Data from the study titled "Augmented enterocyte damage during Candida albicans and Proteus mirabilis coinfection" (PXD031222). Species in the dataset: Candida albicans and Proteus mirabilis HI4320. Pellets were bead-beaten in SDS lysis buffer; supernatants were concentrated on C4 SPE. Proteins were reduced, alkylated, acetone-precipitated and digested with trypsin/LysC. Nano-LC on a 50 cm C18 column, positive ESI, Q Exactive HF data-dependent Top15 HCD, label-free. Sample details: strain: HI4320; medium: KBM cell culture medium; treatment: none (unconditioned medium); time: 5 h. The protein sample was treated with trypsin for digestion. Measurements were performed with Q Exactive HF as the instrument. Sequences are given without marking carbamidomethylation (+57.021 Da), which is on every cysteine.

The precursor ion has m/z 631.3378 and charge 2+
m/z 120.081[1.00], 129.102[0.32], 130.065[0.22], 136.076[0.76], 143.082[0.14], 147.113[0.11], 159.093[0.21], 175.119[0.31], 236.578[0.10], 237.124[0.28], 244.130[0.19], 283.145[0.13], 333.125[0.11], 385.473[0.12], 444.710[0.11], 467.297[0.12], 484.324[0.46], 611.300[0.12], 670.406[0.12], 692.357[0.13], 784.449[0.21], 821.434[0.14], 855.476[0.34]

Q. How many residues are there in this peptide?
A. It has 11 residues.

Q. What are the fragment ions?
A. 136.08 (immonium Y) | 143.08 (b2) | 159.09 (immonium W) | 175.12 (y1) | 244.13 (b3) | 467.30 (y4-NH3) | 484.32 (y4) | 670.41 (y5) | 784.45 (y6)

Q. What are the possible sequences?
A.
#1 AATYANWPVLR | very high